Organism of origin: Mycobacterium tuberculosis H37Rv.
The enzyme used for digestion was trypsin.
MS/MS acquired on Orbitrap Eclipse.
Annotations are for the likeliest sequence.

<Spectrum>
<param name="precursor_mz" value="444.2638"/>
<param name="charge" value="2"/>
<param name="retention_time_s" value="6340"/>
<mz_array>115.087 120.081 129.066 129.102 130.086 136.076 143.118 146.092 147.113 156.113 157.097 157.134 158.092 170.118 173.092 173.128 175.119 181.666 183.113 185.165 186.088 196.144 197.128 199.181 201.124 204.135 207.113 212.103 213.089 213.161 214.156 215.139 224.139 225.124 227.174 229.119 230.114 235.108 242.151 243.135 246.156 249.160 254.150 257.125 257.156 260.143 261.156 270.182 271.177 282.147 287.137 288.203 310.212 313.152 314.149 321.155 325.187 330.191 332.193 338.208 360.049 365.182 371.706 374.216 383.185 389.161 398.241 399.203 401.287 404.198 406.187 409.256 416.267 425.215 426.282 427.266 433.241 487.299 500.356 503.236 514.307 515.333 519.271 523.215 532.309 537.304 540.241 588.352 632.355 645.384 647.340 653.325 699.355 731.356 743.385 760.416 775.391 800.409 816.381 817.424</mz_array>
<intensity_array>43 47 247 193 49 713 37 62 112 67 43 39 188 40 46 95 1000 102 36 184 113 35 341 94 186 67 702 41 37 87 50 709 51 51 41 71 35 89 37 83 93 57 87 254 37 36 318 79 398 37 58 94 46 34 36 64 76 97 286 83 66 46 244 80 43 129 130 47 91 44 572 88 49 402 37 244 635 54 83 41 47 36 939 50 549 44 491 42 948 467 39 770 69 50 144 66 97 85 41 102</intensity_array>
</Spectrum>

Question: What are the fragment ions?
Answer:
215.139  a2
433.241  y5
532.309  y6
261.156  y3
332.193  y4
129.102  y1-H2O
186.088  int. AGG
147.113  y1
338.208  b3-H2O
243.135  b2
204.135  y2
287.137  int. TAGG
225.124  b2-H2O
130.086  y1-NH3
212.103  int. TAG-H2O
230.114  int. TAG

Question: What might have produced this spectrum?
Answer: EIIVTAGGK
Match probability: 0.99

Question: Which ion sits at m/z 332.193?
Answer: The ion at m/z 332.193 is y4, corresponding to the last 4 residues (AGGK), charge 1+.

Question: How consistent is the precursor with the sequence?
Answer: With a calculated m/z of 444.2635, the error comes to +0.7 ppm.

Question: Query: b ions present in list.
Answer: b2.

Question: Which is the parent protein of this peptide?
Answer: Long-chain-fatty-acid--CoA ligase FadD15 (fadD15, O53521), residues 463 to 471.